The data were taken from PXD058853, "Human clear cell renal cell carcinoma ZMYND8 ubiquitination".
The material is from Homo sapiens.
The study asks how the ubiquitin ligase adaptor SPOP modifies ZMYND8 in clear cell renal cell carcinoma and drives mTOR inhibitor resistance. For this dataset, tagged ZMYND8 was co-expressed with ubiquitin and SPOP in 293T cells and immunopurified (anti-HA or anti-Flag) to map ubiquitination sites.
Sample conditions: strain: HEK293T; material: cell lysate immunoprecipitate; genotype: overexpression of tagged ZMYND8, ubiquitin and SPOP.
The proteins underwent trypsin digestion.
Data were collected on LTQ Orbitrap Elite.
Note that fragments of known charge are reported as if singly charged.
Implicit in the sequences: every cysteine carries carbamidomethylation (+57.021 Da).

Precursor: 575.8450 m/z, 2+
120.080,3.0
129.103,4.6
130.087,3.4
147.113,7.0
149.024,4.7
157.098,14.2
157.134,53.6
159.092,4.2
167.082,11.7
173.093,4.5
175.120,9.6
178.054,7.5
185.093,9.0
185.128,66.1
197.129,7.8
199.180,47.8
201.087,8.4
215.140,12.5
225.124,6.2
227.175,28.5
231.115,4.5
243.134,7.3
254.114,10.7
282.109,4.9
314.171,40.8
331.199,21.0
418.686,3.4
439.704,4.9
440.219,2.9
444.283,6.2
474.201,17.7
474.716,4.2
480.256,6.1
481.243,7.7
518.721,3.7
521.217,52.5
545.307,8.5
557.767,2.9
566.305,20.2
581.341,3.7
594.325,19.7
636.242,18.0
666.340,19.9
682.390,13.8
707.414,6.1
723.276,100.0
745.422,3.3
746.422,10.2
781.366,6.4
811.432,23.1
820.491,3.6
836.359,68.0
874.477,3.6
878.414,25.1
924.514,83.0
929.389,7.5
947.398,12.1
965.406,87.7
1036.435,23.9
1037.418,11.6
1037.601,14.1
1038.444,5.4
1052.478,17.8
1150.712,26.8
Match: LLLETHLPSK
Match confidence: secure
Close rivals: n/a
Formula: C53H91N13O15
Intensity explained: 27%
Taxon: Homo sapiens
Residues the ladder does not order: P8-S9
Explained peaks: 129.103 -> y1-H2O | 130.087 -> y1-NH3 | 147.113 -> y1 | 199.180 -> a2 | 227.175 -> b2 | 314.171 -> y3-NH3 | 331.199 -> y3 | 444.283 -> y4 | 481.243 -> int(LETH) | 581.341 -> y5 | 682.390 -> y6 | 707.414 -> b6 | 811.432 -> y7 | 820.491 -> b7 | 924.514 -> y8 | 1037.601 -> y9